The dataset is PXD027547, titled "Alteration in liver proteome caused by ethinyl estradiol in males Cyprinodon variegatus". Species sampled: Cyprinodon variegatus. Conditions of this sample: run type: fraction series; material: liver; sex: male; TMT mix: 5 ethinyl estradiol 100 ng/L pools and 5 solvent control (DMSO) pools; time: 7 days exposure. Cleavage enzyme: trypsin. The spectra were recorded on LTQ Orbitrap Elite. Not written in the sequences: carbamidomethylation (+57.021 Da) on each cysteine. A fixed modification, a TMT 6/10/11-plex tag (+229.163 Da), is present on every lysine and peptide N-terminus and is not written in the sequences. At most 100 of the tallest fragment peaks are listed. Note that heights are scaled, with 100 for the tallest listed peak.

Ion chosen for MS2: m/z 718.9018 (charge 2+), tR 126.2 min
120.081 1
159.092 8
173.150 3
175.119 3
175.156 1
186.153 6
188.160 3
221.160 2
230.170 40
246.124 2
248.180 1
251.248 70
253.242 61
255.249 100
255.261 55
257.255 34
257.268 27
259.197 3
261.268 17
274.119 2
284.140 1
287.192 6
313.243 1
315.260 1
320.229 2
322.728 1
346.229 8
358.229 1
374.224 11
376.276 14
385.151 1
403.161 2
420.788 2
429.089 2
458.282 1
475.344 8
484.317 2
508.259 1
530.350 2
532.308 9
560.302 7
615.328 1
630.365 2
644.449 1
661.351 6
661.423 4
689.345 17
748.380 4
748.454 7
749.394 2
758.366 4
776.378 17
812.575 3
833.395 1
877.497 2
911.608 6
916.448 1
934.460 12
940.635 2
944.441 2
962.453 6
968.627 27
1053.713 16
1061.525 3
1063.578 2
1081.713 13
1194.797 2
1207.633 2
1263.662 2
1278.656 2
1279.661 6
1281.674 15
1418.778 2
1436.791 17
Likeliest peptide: GSWESWVK
How sure: 0.99
Also possible: none
Modified residues: only the fixed ones
Elemental formula: C62[13C]8H103N13[15N]2O17
Calculated mass: 1435.7865 Da
Error: +1.7 ppm
Explained intensity: 30%
Cleavages seen: 7 of 7
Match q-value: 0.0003
Precursor neutral mass: 1435.789 Da
Order not shown by the fragments: none
Peaks accounted for: 159.092: imm W, 230.170: intact tag, 259.197: a1, 287.192: b1, 346.229: a2, 374.224: b2, 376.276: y1, 475.344: y2, 532.308: a3, 560.302: b3, 661.351: a4, 661.423: y3, 689.345: b4, 748.380: a5, 748.454: y4, 758.366: b5-H2O, 776.378: b5, 877.497: y5, 934.460: a6, 944.441: b6-H2O, 962.453: b6, 1061.525: b7, 1063.578: y6, 1436.791: prec